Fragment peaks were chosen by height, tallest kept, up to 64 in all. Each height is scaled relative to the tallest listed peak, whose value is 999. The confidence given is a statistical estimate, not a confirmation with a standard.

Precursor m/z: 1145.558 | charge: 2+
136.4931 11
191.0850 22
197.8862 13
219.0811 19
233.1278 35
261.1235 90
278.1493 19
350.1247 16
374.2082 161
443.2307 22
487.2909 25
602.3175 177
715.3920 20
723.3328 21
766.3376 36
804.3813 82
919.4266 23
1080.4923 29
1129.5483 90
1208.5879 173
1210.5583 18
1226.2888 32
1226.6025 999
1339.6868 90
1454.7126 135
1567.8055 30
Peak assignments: 804.3813 (y7); 919.4266 (y8); 1129.5483 (y10); 1226.6025 (y11); 1339.6868 (y12); 1454.7126 (y13); 1567.8055 (y14); 219.0811 (b2); 350.1247 (b3); 723.3328 (b6); 1208.5879 (y11-H2O); 191.0850 (a2); 233.1278 (int(PY-CO)); 261.1235 (int(PY)); 374.2082 (int(PYL)); 487.2909 (int(PYLL)); 602.3175 (int(PYLLD))
Peptide matches: {"SMMPYLLDLPPLDNNDNTVK": "fairly confident, 90%"}
Modified residues: none | Molecular formula: C100H160N24O33S2 | Backbone bonds with an ion: 9 of 19 | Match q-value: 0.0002 | Protein: ATPase family AAA domain-containing protein 3A homolog (LOC113495539, A0A7E5VP72) | Residues: 579-598 | Protein's organism: Trichoplusia ni | Residues whose order the peaks leave open: S1-M2, P4-L6, P11-L12, N14-K20

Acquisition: Organisms in this study: Spodoptera frugiperda and Trichoplusia ni. The proteins had been digested by trypsin. Peaks come from MaxQuant's processed lists, in which most multiply charged fragments are given as 1+.